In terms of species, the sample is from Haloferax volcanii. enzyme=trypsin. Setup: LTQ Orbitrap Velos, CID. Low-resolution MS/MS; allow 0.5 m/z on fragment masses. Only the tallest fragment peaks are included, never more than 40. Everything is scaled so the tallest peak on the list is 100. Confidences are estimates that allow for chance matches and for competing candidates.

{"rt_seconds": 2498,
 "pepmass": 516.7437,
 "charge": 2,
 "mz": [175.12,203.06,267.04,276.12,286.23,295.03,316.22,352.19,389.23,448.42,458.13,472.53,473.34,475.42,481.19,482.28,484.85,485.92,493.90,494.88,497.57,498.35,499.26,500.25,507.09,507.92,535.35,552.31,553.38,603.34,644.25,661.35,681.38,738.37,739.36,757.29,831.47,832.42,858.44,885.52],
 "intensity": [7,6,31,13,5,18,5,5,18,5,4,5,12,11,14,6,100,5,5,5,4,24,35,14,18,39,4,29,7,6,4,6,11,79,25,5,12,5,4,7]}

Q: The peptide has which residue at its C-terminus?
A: R (arginine).

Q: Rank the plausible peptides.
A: M(ox)FGEYLTR [0.99]

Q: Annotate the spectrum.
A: y(1)+ = 175.12, a(2)+ = 267.04, y(2)+ = 276.12, b(2)+ = 295.03, b(3)+ = 352.19, y(3)+ = 389.23, b(4)+ = 481.19, b(4)+ isotope = 482.28, precursor-H2O++ = 507.92, y(4)-NH3+ = 535.35, y(4)+ = 552.31, y(4)+ isotope = 553.38, b(5)+ = 644.25, y(5)+ = 681.38, y(6)+ = 738.37, y(6)+ isotope = 739.36, b(6)+ = 757.29, b(7)+ = 858.44, y(7)+ = 885.52

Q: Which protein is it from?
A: CbtA family protein (G3A49_06865, A0A6C0URR0), residues 1 to 8; the same sequence is also encoded elsewhere (other genes: 1).